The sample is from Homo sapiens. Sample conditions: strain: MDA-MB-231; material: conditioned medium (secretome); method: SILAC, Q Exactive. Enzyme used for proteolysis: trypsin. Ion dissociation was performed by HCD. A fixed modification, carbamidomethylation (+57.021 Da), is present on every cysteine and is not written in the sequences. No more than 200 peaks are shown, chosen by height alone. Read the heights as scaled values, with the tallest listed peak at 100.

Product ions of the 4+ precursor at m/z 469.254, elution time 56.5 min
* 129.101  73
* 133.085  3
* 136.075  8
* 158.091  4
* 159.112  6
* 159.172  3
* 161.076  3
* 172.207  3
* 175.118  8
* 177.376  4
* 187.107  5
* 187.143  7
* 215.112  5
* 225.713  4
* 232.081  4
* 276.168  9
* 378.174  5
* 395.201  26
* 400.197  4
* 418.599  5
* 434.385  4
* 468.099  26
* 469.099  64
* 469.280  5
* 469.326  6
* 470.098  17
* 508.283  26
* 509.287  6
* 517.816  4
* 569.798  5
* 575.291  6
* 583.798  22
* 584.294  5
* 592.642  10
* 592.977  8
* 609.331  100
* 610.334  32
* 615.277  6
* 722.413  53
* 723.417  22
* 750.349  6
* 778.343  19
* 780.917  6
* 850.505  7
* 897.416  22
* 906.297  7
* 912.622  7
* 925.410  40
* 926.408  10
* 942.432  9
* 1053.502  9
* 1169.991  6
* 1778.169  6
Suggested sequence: VSQNREYFKITLYGR
Confidence: very strong, 99%
Elemental formula: C85H132N24O24 | Calculated mass: 1872.9846 Da | Intensity explained: 42% | Protein match: Neutrophil gelatinase-associated lipocalin (LCN2, P80188) | Position in protein: 146-160 | Species: Homo sapiens | Neutral mass: 1872.987 Da | Order taken from the database: V1-S2, Q3-F8, Y13-G14
Fragment assignments: 175.118 (y1), 395.201 (y3), 508.283 (y4), 609.331 (y5), 722.413 (y6), 850.505 (y7), 187.107 (b2), 158.091 (y1-NH3), 215.112 (y2-NH3), 378.174 (y3-NH3), 159.112 (a2), 276.168 (internal FK), 136.075 (Y immonium), 509.287 (y4 iso1), 610.334 (y5 iso1), 723.417 (y6 iso1)